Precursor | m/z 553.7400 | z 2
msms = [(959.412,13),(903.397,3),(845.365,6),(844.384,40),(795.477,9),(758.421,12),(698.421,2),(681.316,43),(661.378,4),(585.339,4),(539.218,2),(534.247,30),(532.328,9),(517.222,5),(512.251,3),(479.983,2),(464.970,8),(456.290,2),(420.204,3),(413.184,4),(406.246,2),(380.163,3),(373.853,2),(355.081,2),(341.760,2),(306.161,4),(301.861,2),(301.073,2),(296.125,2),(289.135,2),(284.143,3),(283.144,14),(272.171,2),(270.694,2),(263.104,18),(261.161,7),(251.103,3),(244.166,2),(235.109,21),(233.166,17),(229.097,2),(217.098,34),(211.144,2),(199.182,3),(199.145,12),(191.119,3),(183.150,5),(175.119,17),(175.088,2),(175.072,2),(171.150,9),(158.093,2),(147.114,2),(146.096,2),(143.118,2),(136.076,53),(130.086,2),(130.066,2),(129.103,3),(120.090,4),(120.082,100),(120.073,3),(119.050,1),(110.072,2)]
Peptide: FDYFNNMR - 0.99
Monoisotopic mass: 1105.4651 Da
Mass error: +0.3 ppm
Backbone bonds with an ion: 7 of 7
Protein: WD repeat-containing protein 44 (WDR44, Q5JSH3)
Residues: 544-551
Stretches of unproven order: none
Fragment ions: y1 (175.12), y2 (306.16), y3 (420.20), y4 (534.25), y5 (681.32), y6 (844.38), y7 (959.41), b2 (263.10), y1-NH3 (158.09), y2-NH3 (289.14), y4-NH3 (517.22), a2 (235.11), imm(F) (120.08), imm(Y) (136.08)

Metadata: The sample originates from Homo sapiens. Fragmentation = HCD.